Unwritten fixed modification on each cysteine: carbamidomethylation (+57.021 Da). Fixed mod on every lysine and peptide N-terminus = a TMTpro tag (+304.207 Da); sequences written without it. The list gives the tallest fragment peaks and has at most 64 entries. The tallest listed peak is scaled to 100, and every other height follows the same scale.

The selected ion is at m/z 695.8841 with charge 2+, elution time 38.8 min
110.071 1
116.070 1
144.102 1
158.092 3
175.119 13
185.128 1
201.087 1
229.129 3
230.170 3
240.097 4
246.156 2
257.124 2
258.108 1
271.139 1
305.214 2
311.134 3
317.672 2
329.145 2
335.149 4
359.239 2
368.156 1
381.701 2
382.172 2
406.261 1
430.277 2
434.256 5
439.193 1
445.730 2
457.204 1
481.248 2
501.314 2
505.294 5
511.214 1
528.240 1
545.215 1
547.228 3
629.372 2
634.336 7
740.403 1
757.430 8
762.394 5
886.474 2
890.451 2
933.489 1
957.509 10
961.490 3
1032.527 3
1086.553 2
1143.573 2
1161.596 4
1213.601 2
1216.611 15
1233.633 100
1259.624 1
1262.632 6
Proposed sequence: EAEQQAALAR
Probability correct: 99%
Precursor mass error: -0.0 ppm; Bonds covered: 9 of 9; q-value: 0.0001; From protein: Smoothelin (Smtn, Q921U8)
Explained peaks:
ion	m/z
y1-NH3	158.092
y1	175.119
y2-NH3	229.129
y2	246.156
internal QAA	271.139
tag ion	305.214
internal AEQ-H2O	311.134
internal AEQ	329.145
y3	359.239
a1	406.261
y4	430.277
b1	434.256
internal AEQQ	457.204
y5	501.314
b2	505.294
y6	629.372
b3	634.336
y7-NH3	740.403
y7	757.430
b4	762.394
y8	886.474
b5	890.451
a6	933.489
y9	957.509
b6	961.490
b7	1032.527

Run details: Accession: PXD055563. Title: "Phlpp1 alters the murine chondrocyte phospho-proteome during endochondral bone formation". Organism: Mus musculus. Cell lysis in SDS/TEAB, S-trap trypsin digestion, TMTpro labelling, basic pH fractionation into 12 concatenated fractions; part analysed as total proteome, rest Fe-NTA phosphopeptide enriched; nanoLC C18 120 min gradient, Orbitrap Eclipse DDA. Recorded for this sample: material: chondrocytes; extract: total protein (unenriched); fraction: 10. The protease here was trypsin.